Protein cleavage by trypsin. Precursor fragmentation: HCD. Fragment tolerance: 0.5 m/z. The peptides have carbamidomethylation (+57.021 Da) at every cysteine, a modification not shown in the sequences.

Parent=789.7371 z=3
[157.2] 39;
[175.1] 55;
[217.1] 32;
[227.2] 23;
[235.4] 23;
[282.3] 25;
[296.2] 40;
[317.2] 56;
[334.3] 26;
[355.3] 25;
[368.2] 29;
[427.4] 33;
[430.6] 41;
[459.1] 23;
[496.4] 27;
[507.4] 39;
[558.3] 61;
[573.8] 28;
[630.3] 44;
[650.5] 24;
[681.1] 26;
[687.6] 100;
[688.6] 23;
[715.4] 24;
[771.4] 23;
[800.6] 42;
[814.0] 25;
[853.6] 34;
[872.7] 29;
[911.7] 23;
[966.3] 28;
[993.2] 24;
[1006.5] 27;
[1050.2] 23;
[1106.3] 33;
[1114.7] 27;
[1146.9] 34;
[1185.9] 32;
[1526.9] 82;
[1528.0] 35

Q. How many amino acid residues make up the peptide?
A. Residues: 22.

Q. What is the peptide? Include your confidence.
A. VGLLYGTHPEDADQALEQLAAR (99%)

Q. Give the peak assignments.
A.
157.2,b2
175.1,y1
317.2,y3
355.3,a4
430.6,y4
558.3,y5
687.6,y6
688.6,y6 isotope
715.4,y13²⁺
800.6,y7
911.7,y17²⁺
993.2,y18²⁺
1106.3,y20²⁺
1114.7,y10
1185.9,y11
1526.9,y14
1528.0,y14 isotope

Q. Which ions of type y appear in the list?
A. y1, y3, y4, y5, y6, y7, y10, y11, y13, y14, y17, y18 and y20.

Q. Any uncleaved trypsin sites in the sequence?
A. No missed cleavages.

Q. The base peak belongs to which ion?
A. m/z 687.6 is due to y6, that is, the last 6 residues (EQLAAR), charge 1+.

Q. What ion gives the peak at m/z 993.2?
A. The identity of the m/z 993.2 peak is y18²⁺: the last 18 residues (YGTHPEDADQALEQLAAR), charge 2+.